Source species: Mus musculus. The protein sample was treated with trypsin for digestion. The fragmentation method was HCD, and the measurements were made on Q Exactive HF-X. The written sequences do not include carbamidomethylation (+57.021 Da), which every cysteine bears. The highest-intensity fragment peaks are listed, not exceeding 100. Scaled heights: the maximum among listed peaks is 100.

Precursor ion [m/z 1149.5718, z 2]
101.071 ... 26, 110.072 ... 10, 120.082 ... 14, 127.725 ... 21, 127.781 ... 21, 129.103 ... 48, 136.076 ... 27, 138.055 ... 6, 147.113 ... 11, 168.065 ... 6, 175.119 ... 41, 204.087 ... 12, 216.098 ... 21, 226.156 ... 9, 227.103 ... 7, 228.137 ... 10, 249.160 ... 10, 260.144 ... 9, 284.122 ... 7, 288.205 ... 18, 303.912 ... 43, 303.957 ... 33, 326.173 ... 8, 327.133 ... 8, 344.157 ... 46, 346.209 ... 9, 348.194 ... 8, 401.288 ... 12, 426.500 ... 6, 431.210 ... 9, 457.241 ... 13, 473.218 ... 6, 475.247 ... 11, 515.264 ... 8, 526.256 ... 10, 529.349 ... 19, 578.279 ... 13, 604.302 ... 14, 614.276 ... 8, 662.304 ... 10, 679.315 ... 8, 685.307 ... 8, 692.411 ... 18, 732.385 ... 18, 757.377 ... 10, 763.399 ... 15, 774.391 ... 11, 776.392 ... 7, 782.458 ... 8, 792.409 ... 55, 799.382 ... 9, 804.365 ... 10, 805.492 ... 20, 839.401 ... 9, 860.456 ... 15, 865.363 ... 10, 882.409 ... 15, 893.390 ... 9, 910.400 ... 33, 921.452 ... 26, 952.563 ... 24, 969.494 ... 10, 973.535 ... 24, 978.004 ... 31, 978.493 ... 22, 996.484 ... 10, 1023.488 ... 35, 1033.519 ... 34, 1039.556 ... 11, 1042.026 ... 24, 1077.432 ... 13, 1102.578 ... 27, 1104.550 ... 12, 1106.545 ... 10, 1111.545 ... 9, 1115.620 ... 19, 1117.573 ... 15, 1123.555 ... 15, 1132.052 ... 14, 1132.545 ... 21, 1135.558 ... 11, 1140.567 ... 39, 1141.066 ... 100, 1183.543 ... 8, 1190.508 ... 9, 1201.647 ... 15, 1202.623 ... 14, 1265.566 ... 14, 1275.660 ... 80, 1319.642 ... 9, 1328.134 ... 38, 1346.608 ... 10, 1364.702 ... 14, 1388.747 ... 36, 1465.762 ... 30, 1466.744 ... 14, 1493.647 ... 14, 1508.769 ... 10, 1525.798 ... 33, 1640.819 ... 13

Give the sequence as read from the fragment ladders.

The precursor m/z of 1149.5718 at charge 2+ translates to a neutral mass of 2297.129 Da.

From the C-terminus, the y series, with water plus one proton (19.018) as its origin:
y1 175.119: +156.101 = R
y2 288.205: +113.086 = L/I
y3 401.288: +113.083 = L/I
y4 529.349: +128.061 = Q
y5 692.411: +163.062 = Y
y6 805.492: +113.081 = L/I
y7 952.563: +147.071 = F
y8 1115.620: +163.057 = Y
y9 1275.660: +160.040 = C(+57.02)
y10 1388.747: +113.087 = L/I
y11 1525.798: +137.051 = H
y12 1640.819: +115.021 = D
What remains between the final y ion and the whole peptide (MH+)? 657.32 = an unread stretch

From the N-terminus, the b series, with one proton (1.007) as its origin:
b2 216.098: +215.091 = possibly N + T, or Q + S
b3 344.157: +128.059 = Q
b4 457.241: +113.084 = L/I
b 910.400: +453.159 = an unread stretch
b 1023.488: +113.088 = L/I
b 1493.647: +470.159 = an unread stretch

From b 457.241, y 1640.819 and the neutral mass: 201.08 = possibly N + S

These steps get as far as <gap 215.091>QL<gap 201.08>DHLCYFLYQLLR, leaving the gaps open. I and L are not distinguished.

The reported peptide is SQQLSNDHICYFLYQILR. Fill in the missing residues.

215.091 = SQ (calculated 215.091)
201.08 = SN (calculated 201.075)
Total: 2297.126 Da calculated, 2297.129 Da from the precursor.

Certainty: near certain, 99%
Ion assignments: {"parent-NH3 2+": 1141.066, "y9": 1275.660, "b3": 344.157, "y1": 175.119, "parent-H2O 2+": 1140.567, "y10": 1388.747, "b9": 1023.488, "y16-NH3 2+": 1033.519, "y11": 1525.798, "b8": 910.400, "y15 2+": 978.004, "imm(Y)": 136.076, "imm(Q)": 101.071, "y14 2+": 921.452, "y16 2+": 1042.026, "y7": 952.563, "b2": 216.098, "y6": 805.492, "y4": 529.349, "y8": 1115.620, "y2": 288.205, "y5": 692.411, "a8": 882.409, "y11 2+": 763.399, "imm(F)": 120.082, "b12": 1493.647, "y12": 1640.819, "b4": 457.241, "y3": 401.288, "y11-NH3": 1508.769, "b5-H2O": 526.256, "y15-NH3 2+": 969.494, "imm(H)": 110.072, "b3-NH3": 327.133}